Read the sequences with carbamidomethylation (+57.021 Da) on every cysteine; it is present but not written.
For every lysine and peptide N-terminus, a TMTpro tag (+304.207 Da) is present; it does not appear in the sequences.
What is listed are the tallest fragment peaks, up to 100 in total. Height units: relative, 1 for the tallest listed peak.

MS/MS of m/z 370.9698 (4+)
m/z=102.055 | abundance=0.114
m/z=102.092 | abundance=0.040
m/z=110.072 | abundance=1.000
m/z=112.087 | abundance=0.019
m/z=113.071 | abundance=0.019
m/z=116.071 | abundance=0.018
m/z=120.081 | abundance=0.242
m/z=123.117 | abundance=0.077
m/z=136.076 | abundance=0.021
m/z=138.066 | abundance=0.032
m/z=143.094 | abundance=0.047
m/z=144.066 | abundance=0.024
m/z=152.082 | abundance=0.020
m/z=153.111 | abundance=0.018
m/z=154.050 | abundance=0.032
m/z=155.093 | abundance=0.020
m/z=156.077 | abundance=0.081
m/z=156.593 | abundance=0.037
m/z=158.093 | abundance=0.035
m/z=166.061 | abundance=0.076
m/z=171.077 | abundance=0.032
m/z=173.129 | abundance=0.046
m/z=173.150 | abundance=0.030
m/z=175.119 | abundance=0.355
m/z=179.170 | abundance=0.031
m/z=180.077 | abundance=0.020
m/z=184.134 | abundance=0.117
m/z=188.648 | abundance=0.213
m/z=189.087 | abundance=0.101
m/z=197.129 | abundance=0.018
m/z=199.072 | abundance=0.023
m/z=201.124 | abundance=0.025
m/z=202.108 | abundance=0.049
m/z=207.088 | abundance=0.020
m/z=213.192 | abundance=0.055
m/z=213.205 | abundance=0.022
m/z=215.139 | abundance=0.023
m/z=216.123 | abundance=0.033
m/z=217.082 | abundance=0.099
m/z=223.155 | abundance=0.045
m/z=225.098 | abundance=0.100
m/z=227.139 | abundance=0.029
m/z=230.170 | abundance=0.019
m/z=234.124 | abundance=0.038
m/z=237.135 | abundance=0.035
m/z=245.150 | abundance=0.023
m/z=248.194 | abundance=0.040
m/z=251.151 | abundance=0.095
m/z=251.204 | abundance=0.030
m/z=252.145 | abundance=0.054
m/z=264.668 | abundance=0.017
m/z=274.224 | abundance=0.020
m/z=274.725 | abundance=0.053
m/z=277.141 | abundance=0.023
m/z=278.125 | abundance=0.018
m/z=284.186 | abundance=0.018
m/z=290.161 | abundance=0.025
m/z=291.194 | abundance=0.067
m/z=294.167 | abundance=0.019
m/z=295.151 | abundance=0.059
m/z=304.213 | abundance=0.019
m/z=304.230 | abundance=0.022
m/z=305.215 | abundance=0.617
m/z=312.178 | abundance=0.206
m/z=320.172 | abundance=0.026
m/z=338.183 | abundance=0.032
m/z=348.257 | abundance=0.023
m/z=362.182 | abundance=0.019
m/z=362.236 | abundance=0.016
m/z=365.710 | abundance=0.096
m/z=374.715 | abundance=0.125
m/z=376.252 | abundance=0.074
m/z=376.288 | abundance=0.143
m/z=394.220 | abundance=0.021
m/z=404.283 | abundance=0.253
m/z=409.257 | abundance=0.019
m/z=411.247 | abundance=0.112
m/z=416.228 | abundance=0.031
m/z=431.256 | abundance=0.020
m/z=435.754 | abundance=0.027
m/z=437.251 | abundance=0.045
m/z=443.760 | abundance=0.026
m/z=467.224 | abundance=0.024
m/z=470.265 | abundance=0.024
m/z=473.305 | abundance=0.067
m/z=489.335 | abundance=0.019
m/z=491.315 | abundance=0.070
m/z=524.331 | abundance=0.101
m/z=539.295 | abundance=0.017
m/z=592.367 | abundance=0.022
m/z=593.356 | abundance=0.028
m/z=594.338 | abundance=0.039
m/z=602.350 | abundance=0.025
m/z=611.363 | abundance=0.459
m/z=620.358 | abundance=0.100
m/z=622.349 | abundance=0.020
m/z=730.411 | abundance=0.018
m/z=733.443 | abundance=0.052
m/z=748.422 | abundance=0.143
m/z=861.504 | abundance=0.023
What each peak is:
175.12 y1
312.18 y2
156.59 y2++
411.25 y3
524.33 y4
611.36 y5
748.42 y6
374.72 y6++
861.50 y7
431.26 y7++
539.30 y9++
404.28 b1
491.32 b2
620.36 b3
733.44 b4
435.75 b5++
158.09 y1-NH3
294.17 y2-H2O
295.15 y2-NH3
394.22 y3-NH3
593.36 y5-H2O
594.34 y5-NH3
730.41 y6-H2O
365.71 y6-H2O++
473.31 b2-H2O
602.35 b3-H2O
470.27 b6-H2O++
376.29 a1
592.37 a3
173.13 internal-SL-CO
189.09 internal-SE-CO
199.07 internal-SE-H2O
201.12 internal-SL
207.09 internal-HS-H2O
217.08 internal-SE
223.16 internal-IH-CO
225.10 internal-HS
237.14 internal-VH
251.15 internal-IH
320.17 internal-IHS-H2O
338.18 internal-IHS
437.25 internal-HSLV
467.22 internal-SEIH
102.06 imm E
110.07 imm H
112.09 imm R-NH3
305.22 cleaved tag
Interpretation: VSEIHSLVHR
Estimated confidence: high, 99%
Modified residues: only the fixed ones; Bonds covered: 9 of 9; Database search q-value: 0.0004; Source protein: Rho GTPase-activating protein 26 (ARHGAP26, Q9UNA1); Protein positions: 486-495

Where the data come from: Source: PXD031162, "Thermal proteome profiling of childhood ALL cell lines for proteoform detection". The sample material stems from Homo sapiens. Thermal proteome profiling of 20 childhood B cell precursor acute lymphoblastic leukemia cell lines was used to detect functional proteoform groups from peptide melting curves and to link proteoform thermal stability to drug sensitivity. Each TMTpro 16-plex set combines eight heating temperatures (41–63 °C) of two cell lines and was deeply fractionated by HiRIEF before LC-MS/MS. Recorded for this sample: material: cells; health: childhood B cell precursor acute lymphoblastic leukemia; extract: soluble protein after heat treatment; fraction: 55. Proteins were digested with trypsin. Mass spectrometer Q Exactive HF, fragmentation HCD.